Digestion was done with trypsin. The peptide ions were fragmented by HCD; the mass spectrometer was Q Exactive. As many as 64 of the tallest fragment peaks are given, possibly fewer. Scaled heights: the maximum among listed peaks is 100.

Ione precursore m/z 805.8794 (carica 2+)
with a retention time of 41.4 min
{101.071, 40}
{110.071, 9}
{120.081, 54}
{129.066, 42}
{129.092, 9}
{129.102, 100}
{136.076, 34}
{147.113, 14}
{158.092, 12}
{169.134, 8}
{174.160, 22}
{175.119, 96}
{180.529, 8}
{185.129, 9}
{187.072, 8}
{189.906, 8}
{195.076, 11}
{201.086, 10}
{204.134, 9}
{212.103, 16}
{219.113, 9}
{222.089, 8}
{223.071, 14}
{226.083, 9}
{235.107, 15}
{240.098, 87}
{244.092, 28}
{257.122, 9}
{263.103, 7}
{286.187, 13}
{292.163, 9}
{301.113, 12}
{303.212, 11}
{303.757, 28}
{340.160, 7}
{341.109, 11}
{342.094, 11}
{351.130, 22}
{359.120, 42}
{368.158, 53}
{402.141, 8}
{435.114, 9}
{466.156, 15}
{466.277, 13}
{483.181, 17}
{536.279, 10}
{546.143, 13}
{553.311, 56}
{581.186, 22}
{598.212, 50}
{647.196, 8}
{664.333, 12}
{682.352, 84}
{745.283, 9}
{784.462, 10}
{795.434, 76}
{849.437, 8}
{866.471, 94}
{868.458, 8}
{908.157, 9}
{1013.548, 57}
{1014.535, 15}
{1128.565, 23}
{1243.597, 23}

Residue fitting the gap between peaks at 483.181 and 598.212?
The gap equals 115.031 and corresponds to aspartate (D), which has a residue mass of 115.027.

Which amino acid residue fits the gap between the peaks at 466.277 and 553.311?
The match is serine (S): gap 87.034, residue mass 87.032.

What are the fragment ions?
y1 +R at 175.119 | y2 +K at 303.212 | y3 +Y at 466.277 | y4 +S at 553.311 | y5 +E at 682.352 | y6 +I at 795.434 | y7 +A at 866.471 | y8 +F at 1013.548 | y9 +D at 1128.565 | y10 +D at 1243.597 | b2 +(pyro)-QQ at 240.098 | b3 +Q at 368.158 | b4 +D at 483.181 | b5 +D at 598.212 | b6 +F at 745.283 | y1-NH3 at 158.092 | y2-NH3 at 286.187 | y4-NH3 at 536.279 | y5-H2O at 664.333 | y7-NH3 at 849.437 | b2-H2O at 222.089 | b2-NH3 at 223.071 | b3-NH3 at 351.130 | b4-NH3 at 466.156 | b5-NH3 at 581.186 | a2 at 212.103 | a3 at 340.160 | internal AI at 185.129 | internal FA at 219.113 | internal DF-CO at 235.107 | internal QD at 244.092 | internal QQ at 257.122 | internal DF at 263.103 | internal YK at 292.163 | internal QDD at 359.120 | imm. Q at 101.071 | imm. F at 120.081 | imm. Y at 136.076

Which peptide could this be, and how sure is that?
{"(pyro)-QQQDDFAIESYKR": "99%"}

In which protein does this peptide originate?
Acetyl-CoA acetyltransferase 1, isoform A (Acat1, Q9W3N9), residues 192 to 204.

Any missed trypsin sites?
Missed after K12; count 1.

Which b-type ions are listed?
b2, b3, b4, b5 and b6.